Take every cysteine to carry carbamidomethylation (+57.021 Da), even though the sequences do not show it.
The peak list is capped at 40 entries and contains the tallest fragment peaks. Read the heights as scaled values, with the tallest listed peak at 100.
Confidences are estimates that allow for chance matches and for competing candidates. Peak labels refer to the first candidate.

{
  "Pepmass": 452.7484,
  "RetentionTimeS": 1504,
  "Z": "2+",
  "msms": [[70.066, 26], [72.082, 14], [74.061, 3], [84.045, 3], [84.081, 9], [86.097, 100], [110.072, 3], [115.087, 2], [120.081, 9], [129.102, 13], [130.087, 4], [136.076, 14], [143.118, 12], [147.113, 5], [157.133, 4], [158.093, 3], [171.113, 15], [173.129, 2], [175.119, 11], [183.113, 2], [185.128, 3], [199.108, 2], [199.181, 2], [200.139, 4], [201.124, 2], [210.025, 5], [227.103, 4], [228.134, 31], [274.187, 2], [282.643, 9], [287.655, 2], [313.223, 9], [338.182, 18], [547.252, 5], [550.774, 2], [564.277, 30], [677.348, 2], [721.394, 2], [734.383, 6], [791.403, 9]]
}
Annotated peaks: 175.119 is y1 +R, 338.182 is y2 +Y, 564.277 is y4 +PE, 282.643 is y4++, 734.383 is y6 +GL, 791.403 is y7 +G, 171.113 is b2 +LG, 228.134 is b3 +G, 158.093 is y1-NH3, 547.252 is y4-NH3, 143.118 is a2, 200.139 is a3, 199.108 is int. PE-CO, 227.103 is int. PE, 70.066 is imm P, 84.045 is imm E-H2O, 86.097 is imm L/I, 136.076 is imm Y
Matches:
- LGGLPEYR	99%
Mods: none
Molecular formula: C41H65N11O12
Explained intensity: 75%
Bond coverage: 6 of 7
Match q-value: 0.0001

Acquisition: Proteolysis was carried out with trypsin. Acquisition: HCD on Q Exactive HF.